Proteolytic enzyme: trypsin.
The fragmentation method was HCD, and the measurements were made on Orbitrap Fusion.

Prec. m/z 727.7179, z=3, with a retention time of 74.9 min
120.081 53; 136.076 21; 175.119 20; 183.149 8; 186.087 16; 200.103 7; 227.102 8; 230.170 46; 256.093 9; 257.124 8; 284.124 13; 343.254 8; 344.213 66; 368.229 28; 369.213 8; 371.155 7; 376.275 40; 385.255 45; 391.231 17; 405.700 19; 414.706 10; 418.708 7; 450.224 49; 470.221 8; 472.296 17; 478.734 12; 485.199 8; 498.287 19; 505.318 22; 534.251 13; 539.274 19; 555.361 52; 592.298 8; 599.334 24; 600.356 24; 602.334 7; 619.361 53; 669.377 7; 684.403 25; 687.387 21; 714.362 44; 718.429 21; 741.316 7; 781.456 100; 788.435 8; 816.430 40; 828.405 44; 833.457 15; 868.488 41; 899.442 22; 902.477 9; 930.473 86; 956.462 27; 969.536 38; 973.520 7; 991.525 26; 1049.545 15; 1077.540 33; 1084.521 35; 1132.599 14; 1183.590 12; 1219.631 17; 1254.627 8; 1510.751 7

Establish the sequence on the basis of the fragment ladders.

Precursor at m/z 727.7179 and 3+, hence neutral mass 2180.132 Da.

Start at 19.018 (water plus a proton) and follow the y series from the C-terminus:
y1 376.275: +357.257 = K(+229.16)
y2 505.318: +129.043 = E
y3 619.361: +114.043 = N
y4 718.429: +99.068 = V
y5 833.457: +115.028 = D
y7 991.525: +158.068 = a mass that would fit A + S, or G + T
End of the y ladder to MH+: 1189.61 = a gap of unknown composition

The b series goes from the N-terminus, and its starting value is a proton (1.007):
b1 343.254: +342.247 = L/I with the terminal +229.16
b2 472.296: +129.042 = E
b3 600.356: +128.060 = Q
b4 687.387: +87.031 = S
b5 816.430: +129.043 = E
b6 930.473: +114.043 = N
b7 1077.540: +147.067 = F

The complement of y 991.525 lies 113.08 from b 1077.540: L/I

Combined: (+229.16)-LEQSENFL[158.068]DVNEK(+229.16). These steps give only the mass of each gap. L is written for L/I.

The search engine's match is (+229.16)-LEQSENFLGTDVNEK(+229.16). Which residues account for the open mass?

GT weighs 158.069, for the gap of 158.068.
Peptide mass: 2180.137 Da (calculated).

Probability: 0.99
Identified fragments: 930.473 -> b6, 120.081 -> imm F, 619.361 -> y3, 230.170 -> whole tag, 376.275 -> y1, 816.430 -> b5, 1077.540 -> b7, 991.525 -> y7, 600.356 -> b3, 505.318 -> y2, 718.429 -> y4, 687.387 -> b4, 472.296 -> b2, 833.457 -> y5, 1049.545 -> a7, 902.477 -> a6, 788.435 -> a5, 343.254 -> b1, 669.377 -> b4-H2O, 602.334 -> y3-NH3, 973.520 -> y7-H2O